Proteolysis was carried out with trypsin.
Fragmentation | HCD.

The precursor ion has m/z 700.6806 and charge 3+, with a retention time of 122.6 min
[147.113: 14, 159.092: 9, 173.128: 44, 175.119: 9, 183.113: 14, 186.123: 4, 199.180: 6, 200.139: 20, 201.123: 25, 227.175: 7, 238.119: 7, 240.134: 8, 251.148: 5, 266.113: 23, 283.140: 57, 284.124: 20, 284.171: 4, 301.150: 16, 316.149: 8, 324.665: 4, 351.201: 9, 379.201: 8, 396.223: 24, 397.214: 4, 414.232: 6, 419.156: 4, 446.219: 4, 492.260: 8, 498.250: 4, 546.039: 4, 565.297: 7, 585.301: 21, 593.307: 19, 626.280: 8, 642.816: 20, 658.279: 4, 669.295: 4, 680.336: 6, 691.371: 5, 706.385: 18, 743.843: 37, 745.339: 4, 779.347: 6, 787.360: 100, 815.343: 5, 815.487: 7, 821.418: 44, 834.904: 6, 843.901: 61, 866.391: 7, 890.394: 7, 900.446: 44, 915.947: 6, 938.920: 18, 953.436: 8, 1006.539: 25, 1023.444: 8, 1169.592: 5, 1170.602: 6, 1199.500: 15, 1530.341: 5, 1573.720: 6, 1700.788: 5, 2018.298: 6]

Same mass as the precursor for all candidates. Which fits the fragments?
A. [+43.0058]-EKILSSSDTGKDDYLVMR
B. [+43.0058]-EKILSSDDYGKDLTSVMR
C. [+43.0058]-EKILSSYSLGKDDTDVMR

Answer: B
Counting the matched b and y ions gives 9 for A, 16 for B and 9 for C.

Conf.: 0.99
Fragment annotation:
173.128  int. LS-CO
175.119  y1
183.113  int. LS-H2O
186.123  int. GK
199.180  int. IL-CO
201.123  int. LS
227.175  int. IL
238.119  y4-NH3++
283.140  b2-H2O
284.124  b2-NH3
301.150  b2
396.223  b3-H2O
414.232  b3
492.260  y4
585.301  y10++
593.307  y5
642.816  y11++
706.385  y6
743.843  y13++
787.360  y14++
821.418  y7
834.904  y15-H2O++
843.901  y15++
900.446  y16++
1006.539  y9
1169.592  y10
1170.602  y10 isotope
1573.720  y14